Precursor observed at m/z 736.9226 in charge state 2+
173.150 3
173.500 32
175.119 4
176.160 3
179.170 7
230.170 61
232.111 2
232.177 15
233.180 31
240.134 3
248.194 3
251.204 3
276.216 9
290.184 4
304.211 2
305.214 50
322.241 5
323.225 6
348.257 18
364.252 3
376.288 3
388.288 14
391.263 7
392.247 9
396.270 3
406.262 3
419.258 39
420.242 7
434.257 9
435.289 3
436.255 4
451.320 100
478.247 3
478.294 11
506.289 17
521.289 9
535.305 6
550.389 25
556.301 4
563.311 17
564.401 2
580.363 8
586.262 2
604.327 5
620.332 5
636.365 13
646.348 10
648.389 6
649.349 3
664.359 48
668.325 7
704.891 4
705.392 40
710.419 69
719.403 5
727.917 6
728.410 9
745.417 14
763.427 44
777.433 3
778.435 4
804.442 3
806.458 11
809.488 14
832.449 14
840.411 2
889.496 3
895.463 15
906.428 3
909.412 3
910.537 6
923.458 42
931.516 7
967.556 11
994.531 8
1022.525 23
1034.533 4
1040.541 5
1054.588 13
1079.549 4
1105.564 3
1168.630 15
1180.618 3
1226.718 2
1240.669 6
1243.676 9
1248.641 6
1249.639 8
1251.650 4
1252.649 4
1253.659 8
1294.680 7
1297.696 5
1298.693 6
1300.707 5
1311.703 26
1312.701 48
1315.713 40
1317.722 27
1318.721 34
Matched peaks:
mz,ion
451.320,y1
710.419,y3
305.214,tag ion
664.359,b4
763.427,b5
923.458,b6
419.258,b1
550.389,y2
1022.525,b7
506.289,b2
563.311,b3
895.463,a6
809.488,y4
745.417,b5-H2O
636.365,a4
1054.588,y7
967.556,y6
478.294,a2
646.348,b4-H2O
728.410,prec-NH3++
994.531,a7
391.263,a1
727.917,prec-H2O++
910.537,y5
906.428,b6-NH3
Leading candidate: [+304.2071]-NSGTVC[+57.0215]VK[+304.2071] (prob. 0.99)
Modifications: a TMTpro tag on the N-terminus, carbamidomethylation on C6 and a TMTpro tag on K8
Chemical formula: C50[13C]14H111N13[15N]4O19S
Bond coverage: 7 of 7
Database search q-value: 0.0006
Source protein: Copine-1 (Cpne1, D4A1R8)
Organism: Rattus norvegicus
Measured neutral mass: 1471.831 Da

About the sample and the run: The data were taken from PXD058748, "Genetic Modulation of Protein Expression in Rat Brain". Derived from Rattus norvegicus. Recorded for this sample: material: whole brain. Peptides were produced with trypsin as the protease. MS/MS on Orbitrap Fusion, fragmentation by HCD.